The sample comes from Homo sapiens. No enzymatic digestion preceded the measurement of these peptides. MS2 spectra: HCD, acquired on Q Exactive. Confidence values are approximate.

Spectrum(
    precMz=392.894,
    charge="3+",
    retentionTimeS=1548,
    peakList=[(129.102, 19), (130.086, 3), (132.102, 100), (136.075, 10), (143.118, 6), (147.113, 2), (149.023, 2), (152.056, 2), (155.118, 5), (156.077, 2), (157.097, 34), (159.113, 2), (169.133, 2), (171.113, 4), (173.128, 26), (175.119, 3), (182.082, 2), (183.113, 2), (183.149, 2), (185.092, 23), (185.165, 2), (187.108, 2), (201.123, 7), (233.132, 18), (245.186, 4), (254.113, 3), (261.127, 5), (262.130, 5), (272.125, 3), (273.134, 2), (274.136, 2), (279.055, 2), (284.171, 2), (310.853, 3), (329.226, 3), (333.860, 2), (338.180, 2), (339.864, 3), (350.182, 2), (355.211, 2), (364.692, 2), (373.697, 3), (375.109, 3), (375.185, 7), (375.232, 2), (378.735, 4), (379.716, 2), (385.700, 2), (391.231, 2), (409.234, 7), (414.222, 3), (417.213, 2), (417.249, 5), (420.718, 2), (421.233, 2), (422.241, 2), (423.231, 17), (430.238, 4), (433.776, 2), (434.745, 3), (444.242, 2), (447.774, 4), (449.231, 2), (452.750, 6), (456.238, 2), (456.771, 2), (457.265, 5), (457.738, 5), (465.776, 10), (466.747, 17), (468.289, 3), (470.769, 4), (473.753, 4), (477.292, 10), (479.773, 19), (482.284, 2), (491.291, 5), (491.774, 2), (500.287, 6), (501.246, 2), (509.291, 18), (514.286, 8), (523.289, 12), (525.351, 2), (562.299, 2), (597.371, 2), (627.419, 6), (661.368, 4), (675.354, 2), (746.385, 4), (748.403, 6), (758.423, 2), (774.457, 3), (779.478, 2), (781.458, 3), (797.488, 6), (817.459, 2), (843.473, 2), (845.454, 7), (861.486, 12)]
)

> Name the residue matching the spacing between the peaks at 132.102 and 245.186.
The peaks are 113.084 apart, matching leucine or isoleucine (L/I) with residue mass 113.084.

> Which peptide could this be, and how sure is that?
SPSM(ox)KKAVSLI
Est. probability: 99%

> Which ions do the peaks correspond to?
y1+ 132.102, a2+ 157.097, internal-SL-CO 173.128, b2+ 185.092, b8++ 423.231, b9++ 466.747, b10++ 523.289, b10-H2O++ 514.286, internal-SL 201.123, b8+ 845.454, internal-AV-CO 143.118, b9-H2O++ 457.738, internal-AV 171.113, b7+ 746.385, y2+ 245.186, b3-H2O+ 254.113, b8-CH4SO+ 781.458, b8-H2O++ 414.222, b7++ 373.697, b3+ 272.125, internal-VS 187.108, b6+ 675.354, internal-SL-H2O 183.113, b7-H2O++ 364.692, b6++ 338.180, a8+ 817.459, internal-VS-CO 159.113